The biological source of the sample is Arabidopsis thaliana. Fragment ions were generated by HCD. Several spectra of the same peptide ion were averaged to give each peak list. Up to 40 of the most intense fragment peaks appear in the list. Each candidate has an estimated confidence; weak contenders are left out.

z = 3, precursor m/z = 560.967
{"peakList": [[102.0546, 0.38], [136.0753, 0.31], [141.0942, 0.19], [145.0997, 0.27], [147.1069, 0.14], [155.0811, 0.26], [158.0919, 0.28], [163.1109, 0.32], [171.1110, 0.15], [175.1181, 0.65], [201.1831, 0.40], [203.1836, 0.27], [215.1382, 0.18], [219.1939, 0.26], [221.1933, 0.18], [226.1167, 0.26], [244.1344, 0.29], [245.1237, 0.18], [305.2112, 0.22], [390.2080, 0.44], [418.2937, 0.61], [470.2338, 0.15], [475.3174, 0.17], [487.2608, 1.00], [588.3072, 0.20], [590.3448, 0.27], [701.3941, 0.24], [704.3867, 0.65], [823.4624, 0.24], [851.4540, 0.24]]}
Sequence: (+304.21)-LGDGGFELTPGASR (prob. 0.99)
PTMs: an iTRAQ 8-plex tag on the N-terminus
Matched intensity: 73%
From protein: Pathogenesis-related protein 5 (At1g75040, P28493)
Protein positions: 48-61
Order not shown by the fragments: G11-S13
Peak assignments:
102.0546 → E immonium
155.0811 → int. PG
158.0919 → y1-17
175.1181 → y1
215.1382 → int. LT
226.1167 → int. PGA
244.1344 → y5(2+)
245.1237 → y2-17
305.2112 → whole tag
390.2080 → y4
418.2937 → b1
470.2338 → y5-17
475.3174 → b2
487.2608 → y5
588.3072 → y6
590.3448 → b3
701.3941 → y7
704.3867 → b5
823.4624 → a6
851.4540 → b6